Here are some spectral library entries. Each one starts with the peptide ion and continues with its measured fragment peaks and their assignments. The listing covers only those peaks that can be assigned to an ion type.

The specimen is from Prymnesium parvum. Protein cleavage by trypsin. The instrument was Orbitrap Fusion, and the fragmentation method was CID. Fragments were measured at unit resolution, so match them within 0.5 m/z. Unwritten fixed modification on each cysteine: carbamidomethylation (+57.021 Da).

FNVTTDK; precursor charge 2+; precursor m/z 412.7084
129.09 = 5 y1-H2O,
147.20 = 4 y1,
234.14 = 8 a2,
245.04 = 21 b2-NH3 or y2-NH3,
262.11 = 100 y2 or b2,
333.21 = 4 a3,
361.22 = 29 b3,
362.13 = 5 b3 iso1,
363.21 = 20 y3,
403.75 = 34 parent-H2O++,
444.24 = 7 b4-H2O,
462.23 = 4 b4,
464.23 = 67 y4,
465.24 = 14 y4 iso1,
563.31 = 97 y5,
564.34 = 46 y5 iso1,
677.41 = 20 y6
Assignment confidence: 99%

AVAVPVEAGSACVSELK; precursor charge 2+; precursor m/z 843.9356
313.30 = 6 a4,
341.21 = 18 b4,
638.49 = 6 a7,
673.87 = 22 y13++,
735.24 = 5 y6,
737.51 = 11 b8,
749.89 = 14 y15-H2O++,
758.92 = 5 y15++,
776.43 = 10 b9-H2O,
808.61 = 6 y16++,
834.93 = 12 parent-H2O++,
950.58 = 18 y9,
951.53 = 5 y9 iso1,
1021.41 = 6 y10,
1150.50 = 7 y11,
1346.71 = 100 y13,
1347.69 = 32 y13 iso1
Assignment confidence: 99%